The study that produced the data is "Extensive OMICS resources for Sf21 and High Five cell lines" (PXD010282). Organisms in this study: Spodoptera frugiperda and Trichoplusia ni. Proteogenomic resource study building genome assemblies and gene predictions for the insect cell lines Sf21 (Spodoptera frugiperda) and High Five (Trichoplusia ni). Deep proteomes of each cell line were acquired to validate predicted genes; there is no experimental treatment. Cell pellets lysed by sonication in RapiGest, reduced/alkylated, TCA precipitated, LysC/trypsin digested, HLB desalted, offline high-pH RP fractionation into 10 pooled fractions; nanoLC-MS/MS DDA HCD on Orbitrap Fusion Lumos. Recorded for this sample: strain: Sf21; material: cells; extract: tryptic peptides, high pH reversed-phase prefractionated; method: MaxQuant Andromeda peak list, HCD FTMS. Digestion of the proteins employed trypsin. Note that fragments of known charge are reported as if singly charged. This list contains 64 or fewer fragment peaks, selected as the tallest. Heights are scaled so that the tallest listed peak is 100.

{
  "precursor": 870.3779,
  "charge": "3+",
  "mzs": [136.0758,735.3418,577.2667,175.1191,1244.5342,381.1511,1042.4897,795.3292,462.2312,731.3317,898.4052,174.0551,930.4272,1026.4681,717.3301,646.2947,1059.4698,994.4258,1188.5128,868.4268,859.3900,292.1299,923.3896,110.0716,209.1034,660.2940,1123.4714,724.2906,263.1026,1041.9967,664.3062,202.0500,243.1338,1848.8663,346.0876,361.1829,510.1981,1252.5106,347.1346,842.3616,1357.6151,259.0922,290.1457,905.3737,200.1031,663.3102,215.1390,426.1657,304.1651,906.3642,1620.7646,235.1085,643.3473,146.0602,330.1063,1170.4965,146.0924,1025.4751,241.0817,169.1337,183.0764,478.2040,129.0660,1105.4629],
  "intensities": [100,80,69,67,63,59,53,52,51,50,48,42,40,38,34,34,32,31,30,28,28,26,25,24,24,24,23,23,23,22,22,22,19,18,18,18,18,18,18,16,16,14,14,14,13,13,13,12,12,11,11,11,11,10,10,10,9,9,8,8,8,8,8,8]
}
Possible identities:
#1 HAGDPVSAYQW[Dioxidation]LEEAQAM[Oxidation]DTADR (0.90)
Theoretical neutral mass: 2608.1136 Da
Matched intensity: 78%
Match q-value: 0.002
Residues the ladder does not order: H1-A2, G3-D4, M18-D19
Marked peaks: imm. H 110.0716; internal AG 129.0660; imm. Y 136.0758; y1 175.1191; internal AQ 200.1031; b2 209.1034; internal LE-CO 215.1390; internal AY 235.1085; internal EE-H2O 241.0817; internal LE 243.1338; internal EE 259.0922; y2 290.1457; internal YQ 292.1299; internal QW[Dioxidation] 347.1346; y3 361.1829; b4 381.1511; y4 462.2312; b5 478.2040; internal YQW[Dioxidation] 510.1981; b6 577.2667; b7-H2O 646.2947; y6-CH4SO 660.2940; b7 664.3062; b8-H2O 717.3301; y6 724.2906; y7-CH4SO 731.3317; b8 735.3418; y7 795.3292; y8-CH4SO 859.3900; b9 898.4052; y8-H2O 905.3737; y8-NH3 906.3642; y8 923.3896; y9-CH4SO 930.4272; y9 994.4258; b10 1026.4681; y10-CH4SO 1059.4698; y10-H2O 1105.4629; y10 1123.4714; y11-CH4SO 1188.5128; b11 1244.5342; y11 1252.5106; b12 1357.6151